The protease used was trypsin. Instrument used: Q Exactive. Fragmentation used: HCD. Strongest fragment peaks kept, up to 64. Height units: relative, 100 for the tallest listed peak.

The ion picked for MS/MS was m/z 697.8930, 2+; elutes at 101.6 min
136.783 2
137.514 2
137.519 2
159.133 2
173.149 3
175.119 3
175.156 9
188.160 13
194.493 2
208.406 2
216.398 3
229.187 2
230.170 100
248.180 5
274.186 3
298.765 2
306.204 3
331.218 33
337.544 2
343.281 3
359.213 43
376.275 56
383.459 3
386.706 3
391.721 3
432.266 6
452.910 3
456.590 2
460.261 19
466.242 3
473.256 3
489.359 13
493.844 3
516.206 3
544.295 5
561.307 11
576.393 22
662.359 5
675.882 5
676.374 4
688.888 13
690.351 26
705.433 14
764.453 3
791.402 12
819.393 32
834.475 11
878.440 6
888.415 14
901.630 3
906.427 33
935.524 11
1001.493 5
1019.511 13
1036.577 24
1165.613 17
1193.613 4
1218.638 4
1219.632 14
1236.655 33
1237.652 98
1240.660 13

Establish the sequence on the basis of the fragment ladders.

The precursor ion (m/z 697.8930, charge 2+) has a neutral mass of 1393.771 Da.

y series, read from the C-terminus, starting from water plus a proton (19.018):
y1 376.275: +357.257 = K(+229.16)
y2 489.359: +113.084 = L/I
y3 576.393: +87.034 = S
y4 705.433: +129.040 = E
y5 834.475: +129.042 = E
y6 935.524: +101.049 = T
y7 1036.577: +101.053 = T
Interval from the last y ion to the full peptide (MH+): 358.20 = E with the terminal +229.16

The b ions, taken from the N-terminus, build up from a proton (1.007):
b1 359.213: +358.206 = E with the terminal +229.16
b2 460.261: +101.048 = T
b3 561.307: +101.046 = T
b4 690.351: +129.044 = E
b5 819.393: +129.042 = E
b6 906.427: +87.034 = S
b7 1019.511: +113.084 = L/I
Delta (MH+ - H2O - last b): 357.26 = K(+229.16)

The matching sequence is [TMT6plex]-ETTEESIK[TMT6plex], which has a calculated mass of 1393.771 Da. The steps do not tell L from I, so the letters chosen there are not shown by the ladders.

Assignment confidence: 99%
Labelled peaks:
| m/z | ion |
|---|---|
| 230.170 | intact tag |
| 376.275 | y1 |
| 359.213 | b1 |
| 331.218 | a1 |
| 906.427 | b6 |
| 819.393 | b5 |
| 690.351 | b4 |
| 1036.577 | y7 |
| 576.393 | y3 |
| 460.261 | b2 |
| 705.433 | y4 |
| 888.415 | b6-H2O |
| 489.359 | y2 |
| 688.888 | parent-H2O(2+) |
| 1019.511 | b7 |
| 791.402 | a5 |
| 935.524 | y6 |
| 561.307 | b3 |
| 834.475 | y5 |
| 432.266 | a2 |
| 1001.493 | b7-H2O |
| 662.359 | a4 |